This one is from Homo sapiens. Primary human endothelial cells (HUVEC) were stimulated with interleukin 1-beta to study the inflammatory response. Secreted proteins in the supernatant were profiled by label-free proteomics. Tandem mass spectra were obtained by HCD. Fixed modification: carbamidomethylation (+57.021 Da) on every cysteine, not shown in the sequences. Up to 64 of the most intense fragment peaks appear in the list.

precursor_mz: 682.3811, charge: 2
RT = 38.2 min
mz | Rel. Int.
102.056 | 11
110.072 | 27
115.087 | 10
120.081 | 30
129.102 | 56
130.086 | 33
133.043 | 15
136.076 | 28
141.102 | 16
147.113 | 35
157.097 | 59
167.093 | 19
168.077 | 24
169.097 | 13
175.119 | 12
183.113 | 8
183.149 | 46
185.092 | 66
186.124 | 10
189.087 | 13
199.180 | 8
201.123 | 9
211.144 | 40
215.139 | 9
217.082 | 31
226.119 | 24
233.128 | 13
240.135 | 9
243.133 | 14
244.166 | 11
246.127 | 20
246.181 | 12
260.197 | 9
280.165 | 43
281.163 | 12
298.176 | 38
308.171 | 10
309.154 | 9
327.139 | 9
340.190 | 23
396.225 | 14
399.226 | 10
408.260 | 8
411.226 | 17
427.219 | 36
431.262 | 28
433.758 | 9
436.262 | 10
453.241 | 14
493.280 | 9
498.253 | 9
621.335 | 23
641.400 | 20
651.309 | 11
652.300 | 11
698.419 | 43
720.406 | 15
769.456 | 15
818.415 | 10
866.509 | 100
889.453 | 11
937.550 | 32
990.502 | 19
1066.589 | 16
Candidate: SPLEAPAGPLGQVK (prob. 99%)
Mods: none; Precursor error: -2.2 ppm; Matched intensity: 64%; Cleavages seen: 10 of 13; From protein: Extended synaptotagmin-1 (ESYT1, Q9BSJ8); Position in protein: 963-976
Peaks accounted for: y1 (147.113), y2 (246.181), y4 (431.262), y6 (641.400), y7 (698.419), y8 (769.456), y9 (866.509), y9^2 (433.758), y10 (937.550), y11 (1066.589), b2 (185.092), b3 (298.176), b4 (427.219), b5 (498.253), y1-H2O (129.102), y1-NH3 (130.086), b3-H2O (280.165), a2 (157.097), a4 (399.226), internal-AP-CO (141.102), internal-AP (169.097), internal-PL-CO (183.149), internal-PL (211.144), internal-LE-CO (215.139), internal-PAG (226.119), internal-APA (240.135), internal-LE (243.133), internal-PLGQ (396.225), internal-PLEA (411.226), internal-PAGPLG (493.280), imm(E) (102.056)